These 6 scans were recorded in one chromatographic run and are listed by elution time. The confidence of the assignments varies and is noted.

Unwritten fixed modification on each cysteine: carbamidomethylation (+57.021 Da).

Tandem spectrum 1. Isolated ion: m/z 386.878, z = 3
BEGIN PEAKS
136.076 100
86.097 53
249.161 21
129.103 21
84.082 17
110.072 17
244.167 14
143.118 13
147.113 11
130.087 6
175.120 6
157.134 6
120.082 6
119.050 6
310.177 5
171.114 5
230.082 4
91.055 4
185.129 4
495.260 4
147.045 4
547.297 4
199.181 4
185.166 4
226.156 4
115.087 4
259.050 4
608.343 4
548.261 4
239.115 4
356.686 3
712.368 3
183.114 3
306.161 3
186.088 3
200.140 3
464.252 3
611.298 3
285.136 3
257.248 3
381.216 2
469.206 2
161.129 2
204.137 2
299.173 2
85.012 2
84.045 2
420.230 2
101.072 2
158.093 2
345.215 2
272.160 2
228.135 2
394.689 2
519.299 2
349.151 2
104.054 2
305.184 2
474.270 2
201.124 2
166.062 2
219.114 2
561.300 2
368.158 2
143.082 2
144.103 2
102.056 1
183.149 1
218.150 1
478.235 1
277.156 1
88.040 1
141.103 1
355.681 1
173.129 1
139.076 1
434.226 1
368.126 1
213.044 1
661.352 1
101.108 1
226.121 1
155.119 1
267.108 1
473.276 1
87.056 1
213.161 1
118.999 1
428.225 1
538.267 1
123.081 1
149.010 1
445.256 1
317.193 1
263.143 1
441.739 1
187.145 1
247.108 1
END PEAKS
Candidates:
  YIAVTHQ(deam)TPK [50%]
  something else [50%]
Interpreted peaks: y1 = 147.113, y2 = 244.167, y3 = 345.215, y5(2+) = 306.161, y6 = 712.368, y6(2+) = 356.686, y8(2+) = 441.739, b2 = 277.156, y1-H2O = 129.103, y1-NH3 = 130.087, y2-H2O = 226.156, a2 = 249.161, internal AV-CO = 143.118, internal IA-CO = 157.134, internal AV = 171.114, internal VT-CO = 173.129, internal VT-H2O = 183.114, internal IA = 185.129, internal VT = 201.124, internal TH = 239.115, internal HQ(deam) = 267.108, internal AVT = 272.160, internal THQ(deam) = 368.158, internal THQ(deam)T = 469.206, Imm-K-NH3 = 84.082, Imm-L/I = 86.097, Imm-K = 101.108, Imm-H = 110.072, Imm-Y = 136.076

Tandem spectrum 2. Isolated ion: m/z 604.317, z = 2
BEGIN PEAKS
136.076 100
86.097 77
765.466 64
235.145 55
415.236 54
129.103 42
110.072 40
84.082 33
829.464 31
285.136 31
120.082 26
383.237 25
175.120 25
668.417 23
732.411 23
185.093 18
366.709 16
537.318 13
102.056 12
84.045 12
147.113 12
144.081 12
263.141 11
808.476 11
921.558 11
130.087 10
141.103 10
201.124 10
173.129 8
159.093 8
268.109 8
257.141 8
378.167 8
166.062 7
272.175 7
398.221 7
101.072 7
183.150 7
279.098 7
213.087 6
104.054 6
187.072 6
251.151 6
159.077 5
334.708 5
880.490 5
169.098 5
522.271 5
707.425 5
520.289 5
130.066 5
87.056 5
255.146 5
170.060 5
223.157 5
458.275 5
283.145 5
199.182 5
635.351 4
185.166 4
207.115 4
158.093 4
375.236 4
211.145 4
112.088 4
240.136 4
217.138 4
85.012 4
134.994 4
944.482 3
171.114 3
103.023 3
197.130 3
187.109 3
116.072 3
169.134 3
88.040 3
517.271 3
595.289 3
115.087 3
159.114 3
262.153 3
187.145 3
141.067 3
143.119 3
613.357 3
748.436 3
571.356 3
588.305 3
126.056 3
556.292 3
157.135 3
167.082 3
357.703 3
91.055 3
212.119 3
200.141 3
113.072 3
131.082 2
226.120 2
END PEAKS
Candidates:
  VYDPPIM(ox)LSR via the M+1 peak [99%]
Mods: oxidation on M7
Interpreted peaks: y1 = 175.120, y2 = 262.153, y3 = 375.236, y4 = 522.271, y5 = 635.351, y6 = 732.411, y6(2+) = 366.709, y7 = 829.464, y7(2+) = 415.236, y8 = 944.482, b2 = 263.141, b3 = 378.167, y1-NH3 = 158.093, y4-CH4SO = 458.275, y5-CH4SO = 571.356, y6-CH4SO = 668.417, y6-CH4SO(2+) = 334.708, y6-H2O(2+) = 357.703, y7-CH4SO = 765.466, y7-CH4SO(2+) = 383.237, y8-CH4SO = 880.490, a2 = 235.145, Imm-L/I = 86.097, Imm-D = 88.040, Imm-M = 104.054, Imm-R-NH3 = 112.088, Imm-Y = 136.076

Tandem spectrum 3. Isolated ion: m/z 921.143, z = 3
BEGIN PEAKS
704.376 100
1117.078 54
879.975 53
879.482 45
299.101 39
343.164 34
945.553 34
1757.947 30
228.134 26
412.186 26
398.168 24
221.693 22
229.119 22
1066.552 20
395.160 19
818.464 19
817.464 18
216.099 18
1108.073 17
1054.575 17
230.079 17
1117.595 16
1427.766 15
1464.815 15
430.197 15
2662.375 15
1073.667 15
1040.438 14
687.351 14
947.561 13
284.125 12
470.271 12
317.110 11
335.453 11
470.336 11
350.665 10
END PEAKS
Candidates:
  INDSVTSASQ(deam)PSEEEIKKLPQQGFK [90%]
Mods: deamidation on Q10
Interpreted peaks: y6 = 704.376, y7 = 817.464, y8 = 945.553, y15 = 1757.947, y15(2+) = 879.482, y19(2+) = 1066.552, y20(2+) = 1117.078, b2 = 228.134, b3 = 343.164, b4 = 430.197, y6-NH3 = 687.351, y20-H2O(2+) = 1108.073, b4-H2O = 412.186, internal ND = 230.079, internal NDS-H2O = 299.101, internal NDS = 317.110, y7+i = 818.464

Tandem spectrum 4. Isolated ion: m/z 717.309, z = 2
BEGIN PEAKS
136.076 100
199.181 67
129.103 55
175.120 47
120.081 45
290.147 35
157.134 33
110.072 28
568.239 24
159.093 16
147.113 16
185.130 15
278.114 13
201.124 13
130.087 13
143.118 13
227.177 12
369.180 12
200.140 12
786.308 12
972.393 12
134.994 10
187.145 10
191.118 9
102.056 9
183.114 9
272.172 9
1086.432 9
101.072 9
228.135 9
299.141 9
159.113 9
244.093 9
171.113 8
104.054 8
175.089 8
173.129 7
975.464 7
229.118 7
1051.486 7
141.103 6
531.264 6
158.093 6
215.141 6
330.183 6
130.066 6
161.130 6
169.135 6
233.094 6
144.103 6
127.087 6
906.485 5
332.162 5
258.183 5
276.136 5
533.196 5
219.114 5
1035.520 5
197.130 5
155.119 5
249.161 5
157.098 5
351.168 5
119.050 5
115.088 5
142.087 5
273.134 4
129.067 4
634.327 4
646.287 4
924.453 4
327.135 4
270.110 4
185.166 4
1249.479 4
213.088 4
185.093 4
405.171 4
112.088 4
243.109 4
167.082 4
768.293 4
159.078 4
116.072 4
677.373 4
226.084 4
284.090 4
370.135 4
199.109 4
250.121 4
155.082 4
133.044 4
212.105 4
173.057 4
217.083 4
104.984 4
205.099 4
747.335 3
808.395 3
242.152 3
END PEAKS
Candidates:
  ALYNWW(diox)YDDR [90%]
Mods: dioxidation on W6
Interpreted peaks: y1 = 175.120, y2 = 290.147, y3 = 405.171, y4 = 568.239, y5 = 786.308, y6 = 972.393, y7 = 1086.432, b2 = 185.130, y1-NH3 = 158.093, y5-H2O = 768.293, b3-H2O = 330.183, a2 = 157.134, Imm-R-NH3 = 112.088, Imm-Y = 136.076, Imm-W = 159.093

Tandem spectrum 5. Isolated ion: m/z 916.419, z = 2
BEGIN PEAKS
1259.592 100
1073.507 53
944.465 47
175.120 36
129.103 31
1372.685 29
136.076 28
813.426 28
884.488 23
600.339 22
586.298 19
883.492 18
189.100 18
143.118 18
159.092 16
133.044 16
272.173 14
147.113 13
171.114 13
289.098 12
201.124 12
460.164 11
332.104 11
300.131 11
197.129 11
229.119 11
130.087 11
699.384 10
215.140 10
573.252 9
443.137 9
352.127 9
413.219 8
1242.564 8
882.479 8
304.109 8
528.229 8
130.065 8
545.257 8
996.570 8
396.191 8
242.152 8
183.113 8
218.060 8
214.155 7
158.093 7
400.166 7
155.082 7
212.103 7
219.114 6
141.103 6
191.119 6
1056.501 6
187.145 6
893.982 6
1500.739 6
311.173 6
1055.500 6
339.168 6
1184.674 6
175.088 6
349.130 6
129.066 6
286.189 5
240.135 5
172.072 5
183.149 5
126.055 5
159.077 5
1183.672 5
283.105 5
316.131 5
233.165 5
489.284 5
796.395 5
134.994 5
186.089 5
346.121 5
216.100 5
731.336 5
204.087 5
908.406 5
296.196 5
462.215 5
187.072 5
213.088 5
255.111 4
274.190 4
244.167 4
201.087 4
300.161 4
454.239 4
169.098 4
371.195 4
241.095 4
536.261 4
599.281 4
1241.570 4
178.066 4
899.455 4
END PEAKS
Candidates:
  GGGCQIWEMNID(-h2o)GSGLR [90%]
Mods: dehydration on D12
Interpreted peaks: y1 = 175.120, y5 = 489.284, y6 = 586.298, y7 = 699.384, y8 = 813.426, y9 = 944.465, y10 = 1073.507, y11 = 1259.592, y12 = 1372.685, y13 = 1500.739, b3 = 172.072, b4 = 332.104, b5 = 460.164, b6 = 573.252, y1-NH3 = 158.093, y8-NH3 = 796.395, y10-H2O = 1055.500, y11-H2O = 1241.570, y11-NH3 = 1242.564, b5-NH3 = 443.137, a4 = 304.109, a6 = 545.257, internal GCQ = 346.121, Imm-C(cam) = 133.044, Imm-W = 159.092, y10-H2O+i = 1056.501

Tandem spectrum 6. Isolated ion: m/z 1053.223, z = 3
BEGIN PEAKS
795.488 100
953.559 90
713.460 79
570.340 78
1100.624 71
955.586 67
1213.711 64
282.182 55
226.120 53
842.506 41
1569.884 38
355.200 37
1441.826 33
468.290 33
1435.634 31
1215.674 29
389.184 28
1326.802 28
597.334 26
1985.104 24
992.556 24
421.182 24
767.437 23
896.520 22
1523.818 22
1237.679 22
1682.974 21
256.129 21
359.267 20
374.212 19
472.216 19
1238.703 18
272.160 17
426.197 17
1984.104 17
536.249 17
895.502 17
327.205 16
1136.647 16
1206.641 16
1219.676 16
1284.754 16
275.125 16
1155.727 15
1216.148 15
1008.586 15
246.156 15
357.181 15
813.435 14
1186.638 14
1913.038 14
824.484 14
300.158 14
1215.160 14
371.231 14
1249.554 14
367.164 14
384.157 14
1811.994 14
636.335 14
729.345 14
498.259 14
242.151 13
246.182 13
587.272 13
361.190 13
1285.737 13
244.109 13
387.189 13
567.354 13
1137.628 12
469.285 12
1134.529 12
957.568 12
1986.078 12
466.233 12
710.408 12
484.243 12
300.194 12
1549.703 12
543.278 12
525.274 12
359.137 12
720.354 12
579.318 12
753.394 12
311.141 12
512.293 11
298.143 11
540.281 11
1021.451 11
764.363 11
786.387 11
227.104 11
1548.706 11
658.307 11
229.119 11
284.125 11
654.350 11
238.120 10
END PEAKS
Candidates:
  VSLADGWGGSMIATELQDILFGTPKPVQGR(me) [85%]
  something else [15%]
Mods: methylation on R30
Interpreted peaks: y2 = 246.156, y3 = 374.212, y5 = 570.340, y7 = 795.488, y8 = 896.520, y9 = 953.559, y10 = 1100.624, y11 = 1213.711, y12 = 1326.802, y13 = 1441.826, y14 = 1569.884, y15 = 1682.974, y16 = 1811.994, y17 = 1913.038, y18 = 1984.104, y18(2+) = 992.556, y22(2+) = 1186.638, y23(2+) = 1215.160, b3 = 300.194, b4 = 371.231, b6 = 543.278, b7 = 729.345, b8 = 786.387, y23-NH3(2+) = 1206.641, b3-H2O = 282.182, b6-H2O = 525.274, internal GTP-H2O = 238.120, internal GTP = 256.129, internal SLA = 272.160, internal LAD = 300.158, internal TPK = 327.205, internal LQD = 357.181, internal DGW = 359.137, internal SLAD = 387.189, y18+i = 1985.104

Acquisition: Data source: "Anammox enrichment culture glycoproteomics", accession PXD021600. Species in the dataset: Candidatus Kuenenia stuttgartensis and Candidatus Brocadia sapporoensis. Bead-beating lysis, TCA precipitation, reduction/alkylation, trypsin digestion, HLB desalting, optional ZIC glycopeptide enrichment or in-gel digestion; nanoLC C18 on Q Exactive Plus, DDA top10 (MS2 17K or 140K resolution). Sample conditions: material: enrichment culture biomass. Protease used: trypsin. Note that fragmentation was by HCD.